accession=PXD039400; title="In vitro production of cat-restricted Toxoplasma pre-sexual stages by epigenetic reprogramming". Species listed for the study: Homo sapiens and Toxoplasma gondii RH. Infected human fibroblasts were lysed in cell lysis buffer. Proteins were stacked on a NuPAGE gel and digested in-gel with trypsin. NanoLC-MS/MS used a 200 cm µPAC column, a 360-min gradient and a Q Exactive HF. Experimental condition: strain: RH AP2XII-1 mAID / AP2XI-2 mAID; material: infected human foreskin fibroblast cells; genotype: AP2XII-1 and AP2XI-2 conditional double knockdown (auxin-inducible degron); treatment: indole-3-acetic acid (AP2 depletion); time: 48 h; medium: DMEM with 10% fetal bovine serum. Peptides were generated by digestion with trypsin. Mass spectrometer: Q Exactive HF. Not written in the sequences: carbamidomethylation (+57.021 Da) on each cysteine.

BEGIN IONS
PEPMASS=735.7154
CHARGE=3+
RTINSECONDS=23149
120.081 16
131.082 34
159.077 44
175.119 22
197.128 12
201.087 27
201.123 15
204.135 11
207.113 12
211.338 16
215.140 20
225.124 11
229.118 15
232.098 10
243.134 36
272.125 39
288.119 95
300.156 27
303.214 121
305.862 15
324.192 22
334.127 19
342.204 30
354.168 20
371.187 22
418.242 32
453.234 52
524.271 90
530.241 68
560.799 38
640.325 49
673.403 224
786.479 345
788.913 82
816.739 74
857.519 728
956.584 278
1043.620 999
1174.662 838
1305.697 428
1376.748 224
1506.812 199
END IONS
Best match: SAELEVAEAMMSVAIAALDKR
How sure: 99%
Monoisotopic mass: 2204.1181 Da; Mass error: +2.8 ppm; Matched intensity: 88%; Bond coverage: 15 of 20; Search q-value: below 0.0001; Observed mass: 2204.124 Da; Residues whose order the peaks leave open: S1-A2, L4-E5, A7-E8, A16-L18
Explained peaks: 131.082 is a2, 159.077 is b2, 175.119 is y1, 201.087 is int(AE), 201.123 is int(EV-CO), 215.140 is int(EL-CO), 225.124 is int(EL-H2O), 229.118 is int(EV), 243.134 is int(EL), 272.125 is int(AEA), 288.119 is b3, 300.156 is int(EVA), 303.214 is y2, 324.192 is int(LEV-H2O), 334.127 is int(AMM), 342.204 is int(LEV), 418.242 is y3, 530.241 is b5, 673.403 is y6, 786.479 is y7, 788.913 is y15²⁺, 857.519 is y8, 956.584 is y9, 1043.620 is y10, 1174.662 is y11, 1305.697 is y12, 1376.748 is y13